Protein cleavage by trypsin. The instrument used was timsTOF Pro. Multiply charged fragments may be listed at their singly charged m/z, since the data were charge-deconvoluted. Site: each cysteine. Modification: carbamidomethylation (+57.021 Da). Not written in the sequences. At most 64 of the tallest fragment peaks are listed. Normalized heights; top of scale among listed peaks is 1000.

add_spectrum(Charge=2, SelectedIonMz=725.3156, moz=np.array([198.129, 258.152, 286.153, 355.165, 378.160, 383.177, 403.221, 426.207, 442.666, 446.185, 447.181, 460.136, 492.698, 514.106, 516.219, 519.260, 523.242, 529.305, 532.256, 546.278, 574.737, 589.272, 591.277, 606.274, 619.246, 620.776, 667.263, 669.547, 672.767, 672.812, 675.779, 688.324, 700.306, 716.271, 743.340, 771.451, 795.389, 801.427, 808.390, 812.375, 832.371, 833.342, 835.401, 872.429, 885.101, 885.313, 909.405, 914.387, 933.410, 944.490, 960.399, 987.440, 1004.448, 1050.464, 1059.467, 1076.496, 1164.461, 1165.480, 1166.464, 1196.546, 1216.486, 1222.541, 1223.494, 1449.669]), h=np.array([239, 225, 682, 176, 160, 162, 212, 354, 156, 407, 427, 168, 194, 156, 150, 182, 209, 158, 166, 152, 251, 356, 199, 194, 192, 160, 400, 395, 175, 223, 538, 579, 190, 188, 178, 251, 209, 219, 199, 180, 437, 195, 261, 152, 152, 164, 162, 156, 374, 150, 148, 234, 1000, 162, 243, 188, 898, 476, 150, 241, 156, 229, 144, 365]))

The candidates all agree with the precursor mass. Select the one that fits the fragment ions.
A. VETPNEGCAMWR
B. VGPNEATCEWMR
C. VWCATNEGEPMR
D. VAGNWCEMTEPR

C fits best.

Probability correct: 0.99
Assignments: [(532.256, "y4"), (589.272, "y5"), (832.371, "y7"), (933.410, "y8"), (1004.448, "y9"), (1164.461, "y10"), (675.779, "y11++"), (286.153, "b2"), (446.185, "b3"), (700.306, "y6-H2O"), (667.263, "y11-NH3++")]